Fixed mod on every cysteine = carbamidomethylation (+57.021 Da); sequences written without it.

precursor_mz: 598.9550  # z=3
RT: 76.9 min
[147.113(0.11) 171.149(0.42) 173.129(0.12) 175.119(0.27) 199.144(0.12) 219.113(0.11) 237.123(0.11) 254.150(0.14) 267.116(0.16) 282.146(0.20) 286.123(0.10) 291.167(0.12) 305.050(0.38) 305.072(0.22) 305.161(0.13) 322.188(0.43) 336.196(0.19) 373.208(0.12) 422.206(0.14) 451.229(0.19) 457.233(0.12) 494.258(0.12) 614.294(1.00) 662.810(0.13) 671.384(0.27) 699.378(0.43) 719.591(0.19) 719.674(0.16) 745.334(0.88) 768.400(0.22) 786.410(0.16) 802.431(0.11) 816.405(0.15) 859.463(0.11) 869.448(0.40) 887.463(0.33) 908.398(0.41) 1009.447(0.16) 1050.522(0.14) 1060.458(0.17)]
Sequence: SLRDAGVSTYMYEFR, high, 99%
Theoretical neutral mass: 1793.8407 Da; Error: +1.4 ppm; Share of listed intensity explained: 60%; Backbone bonds with an ion: 8 of 14; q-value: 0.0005; Neutral mass: 1793.843 Da
Fragment annotation:
a2: 173.129
y1: 175.119
y2-NH3: 305.161
y2: 322.188
y3: 451.229
y4: 614.294
a7: 671.384
b7: 699.378
y5: 745.334
b8-H2O: 768.400
b8: 786.410
a9: 859.463
b9-H2O: 869.448
b9: 887.463
y6: 908.398
y7: 1009.447
b10: 1050.522

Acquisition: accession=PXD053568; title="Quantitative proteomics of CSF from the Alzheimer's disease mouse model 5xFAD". This sample is of Mus musculus origin. Conditions of this sample: material: cerebrospinal fluid. Digest: trypsin. Spectra were acquired by HCD fragmentation; the instrument was Q Exactive HF.